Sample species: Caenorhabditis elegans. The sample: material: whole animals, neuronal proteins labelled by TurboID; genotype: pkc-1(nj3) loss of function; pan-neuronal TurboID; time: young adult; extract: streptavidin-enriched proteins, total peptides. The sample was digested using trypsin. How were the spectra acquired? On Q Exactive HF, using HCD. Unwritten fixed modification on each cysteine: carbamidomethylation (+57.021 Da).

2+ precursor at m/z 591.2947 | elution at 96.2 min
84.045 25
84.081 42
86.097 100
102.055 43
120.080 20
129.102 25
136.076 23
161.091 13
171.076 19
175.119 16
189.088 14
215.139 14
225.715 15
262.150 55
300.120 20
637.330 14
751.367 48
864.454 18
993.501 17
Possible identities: {"TSEINFLDSR": "99%"}
Modifications: none
Chemical formula: C50H80N14O19
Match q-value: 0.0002
Ions assigned:
84.045 25 immonium E-H2O
84.081 42 n/a
86.097 100 immonium L/I
102.055 43 immonium E
120.080 20 immonium F
129.102 25 n/a
136.076 23 n/a
161.091 13 a2
171.076 19 b2-H2O
175.119 16 y1
189.088 14 b2
215.139 14 n/a
225.715 15 n/a
262.150 55 y2
300.120 20 b3-H2O
637.330 14 y5
751.367 48 y6
864.454 18 y7
993.501 17 y8